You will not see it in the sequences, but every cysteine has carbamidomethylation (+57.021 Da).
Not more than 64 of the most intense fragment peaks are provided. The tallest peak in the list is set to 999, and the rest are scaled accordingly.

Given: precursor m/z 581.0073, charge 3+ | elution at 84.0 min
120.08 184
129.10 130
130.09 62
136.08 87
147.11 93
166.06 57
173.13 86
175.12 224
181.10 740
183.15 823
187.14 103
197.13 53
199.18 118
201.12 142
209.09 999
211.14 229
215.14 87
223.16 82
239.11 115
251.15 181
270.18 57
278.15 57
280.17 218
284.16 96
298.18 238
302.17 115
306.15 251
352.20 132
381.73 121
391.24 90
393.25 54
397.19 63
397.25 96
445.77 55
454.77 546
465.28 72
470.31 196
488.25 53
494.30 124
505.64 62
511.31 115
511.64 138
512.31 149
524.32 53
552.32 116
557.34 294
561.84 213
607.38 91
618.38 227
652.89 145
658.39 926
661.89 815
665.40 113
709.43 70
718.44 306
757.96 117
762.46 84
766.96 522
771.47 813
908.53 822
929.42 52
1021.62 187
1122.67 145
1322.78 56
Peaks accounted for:
ion	m/z
y1+	175.12
y4+	470.31
y5+	557.34
y6+	658.39
y7+	771.47
y8+	908.53
y8++	454.77
y9+	1021.62
y9++	511.31
y10+	1122.67
y10++	561.84
y11++	618.38
y12+	1322.78
y12++	661.89
y13++	718.44
y14++	766.96
y14+++	511.64
b2+	209.09
b3+	306.15
y8-H2O++	445.77
y12-H2O++	652.89
y13-H2O++	709.43
y14-H2O++	757.96
b5-H2O+	488.25
a2+	181.10
a3+	278.15
internal LS-CO	173.13
internal PL-CO	183.15
internal LT-CO	187.14
internal PV	197.13
internal LS	201.12
internal PL	211.14
internal LT	215.14
internal IH-CO	223.16
internal IH	251.15
internal PLS-H2O	280.17
internal SPV	284.16
internal PLS	298.18
internal SLT	302.17
internal TIH	352.20
internal LTIH	465.28
internal PLSLT	512.31
Best match: (pyro)-EPPLSLTIHLTSPVVR (moderate, 70%)
Precursor neutral mass: 1740.000 Da

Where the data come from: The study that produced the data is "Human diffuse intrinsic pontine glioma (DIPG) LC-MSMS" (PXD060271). The biological material was derived from Homo sapiens. Peptides were produced with trypsin as the protease. Instrument and fragmentation method: Q Exactive HF, HCD.